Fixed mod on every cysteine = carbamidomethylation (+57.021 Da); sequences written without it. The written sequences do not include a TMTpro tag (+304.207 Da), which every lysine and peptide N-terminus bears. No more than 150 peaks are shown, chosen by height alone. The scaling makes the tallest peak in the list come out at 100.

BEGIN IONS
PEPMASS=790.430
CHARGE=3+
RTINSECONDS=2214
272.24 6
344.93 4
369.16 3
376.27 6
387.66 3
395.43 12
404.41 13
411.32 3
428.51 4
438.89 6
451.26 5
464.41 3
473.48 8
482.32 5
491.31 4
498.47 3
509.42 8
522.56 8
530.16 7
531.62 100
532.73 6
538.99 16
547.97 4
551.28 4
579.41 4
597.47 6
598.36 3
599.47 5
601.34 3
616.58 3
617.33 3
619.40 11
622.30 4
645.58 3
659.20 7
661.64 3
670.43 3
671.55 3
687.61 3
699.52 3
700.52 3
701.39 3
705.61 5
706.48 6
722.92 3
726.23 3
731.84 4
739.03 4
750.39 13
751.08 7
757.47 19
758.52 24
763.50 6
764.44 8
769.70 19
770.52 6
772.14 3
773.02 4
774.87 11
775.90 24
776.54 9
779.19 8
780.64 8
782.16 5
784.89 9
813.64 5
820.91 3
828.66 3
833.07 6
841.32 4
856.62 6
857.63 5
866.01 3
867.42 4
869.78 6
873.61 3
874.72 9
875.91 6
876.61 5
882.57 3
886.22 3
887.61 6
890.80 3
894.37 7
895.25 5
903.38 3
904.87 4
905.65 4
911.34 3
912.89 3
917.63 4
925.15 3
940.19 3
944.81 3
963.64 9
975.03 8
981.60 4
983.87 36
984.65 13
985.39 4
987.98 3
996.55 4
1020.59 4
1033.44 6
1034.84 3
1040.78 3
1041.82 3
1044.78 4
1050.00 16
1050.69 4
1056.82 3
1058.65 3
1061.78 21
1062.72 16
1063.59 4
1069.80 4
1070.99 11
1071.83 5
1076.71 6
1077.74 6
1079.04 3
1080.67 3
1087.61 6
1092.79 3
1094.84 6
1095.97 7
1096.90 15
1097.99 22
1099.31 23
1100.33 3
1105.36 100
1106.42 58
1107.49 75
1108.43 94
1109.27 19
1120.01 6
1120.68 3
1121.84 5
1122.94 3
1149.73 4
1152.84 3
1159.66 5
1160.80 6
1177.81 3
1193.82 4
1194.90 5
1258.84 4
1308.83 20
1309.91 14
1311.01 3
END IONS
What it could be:
#1 VSQSTSSLVDTSVSATSRPR [99%]
Modified residues: only the fixed ones
Monoisotopic mass: 2368.2519 Da
Bonds covered: 9 of 19
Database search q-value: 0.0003
Source protein: Patatin-like phospholipase domain-containing protein 6 (PNPLA6, Q8IY17)
Residues: 115-134
Organism: Homo sapiens
Observed mass: 2368.268 Da
Residues whose order the peaks leave open: S2-Q3, T5-S7, L8-V9, T11-S12, V13-R18
Peak annotations: 272.24 is y2+; 404.41 is b1+; 522.56 is y10-H2O++; 531.62 is y10++; 619.40 is b3+; 706.48 is b4+; 757.47 is y7-NH3+; 784.89 is prec-H2O+++; 873.61 is y8+; 963.64 is b7-H2O+; 981.60 is b7+; 983.87 is y19++; 1050.00 is b18++; 1061.78 is y10+; 1062.72 is y10+ iso1; 1097.99 is b19++; 1193.82 is b9+; 1308.83 is b10+; 1309.91 is b10+ iso1

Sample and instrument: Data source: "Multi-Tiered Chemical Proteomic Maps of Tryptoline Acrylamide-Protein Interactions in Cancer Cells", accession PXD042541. Derived from Homo sapiens. Sample details: strain: Ramos; material: cells. Cleavage enzyme: trypsin. Fragmented using CID. Low-resolution MS/MS; allow 0.5 m/z on fragment masses.